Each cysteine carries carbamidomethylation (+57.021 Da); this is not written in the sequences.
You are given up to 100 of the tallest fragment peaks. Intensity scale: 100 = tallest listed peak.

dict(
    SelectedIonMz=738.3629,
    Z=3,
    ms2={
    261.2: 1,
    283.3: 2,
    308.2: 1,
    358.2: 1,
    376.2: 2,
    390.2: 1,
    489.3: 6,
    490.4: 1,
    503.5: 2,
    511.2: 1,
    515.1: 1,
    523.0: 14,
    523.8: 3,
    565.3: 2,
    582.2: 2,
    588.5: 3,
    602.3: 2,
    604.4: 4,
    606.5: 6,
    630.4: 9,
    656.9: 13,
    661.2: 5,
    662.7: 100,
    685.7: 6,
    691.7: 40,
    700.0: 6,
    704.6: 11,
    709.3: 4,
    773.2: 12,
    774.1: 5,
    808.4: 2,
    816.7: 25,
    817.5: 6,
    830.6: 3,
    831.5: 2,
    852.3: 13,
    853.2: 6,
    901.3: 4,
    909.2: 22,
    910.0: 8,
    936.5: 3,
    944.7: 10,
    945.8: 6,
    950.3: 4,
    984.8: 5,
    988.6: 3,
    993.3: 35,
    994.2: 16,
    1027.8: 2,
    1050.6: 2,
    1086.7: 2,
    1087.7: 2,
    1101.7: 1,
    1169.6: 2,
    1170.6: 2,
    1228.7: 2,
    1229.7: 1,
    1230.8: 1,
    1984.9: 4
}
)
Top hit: [+26.0157]-DSPANASHSLYPPRENYIR
Confidence: probable, 85%
Modified residues: an acetaldehyde adduct on the N-terminus
Calculated monoisotopic mass: 2212.0661 Da
Matched intensity: 69%
Cleavages seen: 12 of 18
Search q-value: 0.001
Precursor neutral mass: 2212.067 Da
Order taken from the database: P12-N16, Y17-R19
Assignments: {"662.7": "y17+++", "691.7": "y18+++", "993.3": "y17++", "816.7": "y13++", "909.2": "y15++", "523.0": "y8++", "852.3": "y14++", "773.2": "y12++", "704.6": "y11++", "944.7": "y16++", "630.4": "y16+++", "606.5": "y15+++", "661.2": "y10++", "1984.9": "y17+", "604.4": "y9++", "588.5": "b16+++", "1169.6": "b11+", "582.2": "b6+", "1170.6": "b11+ 13C", "511.2": "b5+"}

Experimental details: Sample organism: Arabidopsis thaliana. Digestion enzyme: trypsin. Tandem mass spectra were obtained on LTQ Orbitrap Velos. Expect fragment mass errors of up to 0.5 m/z.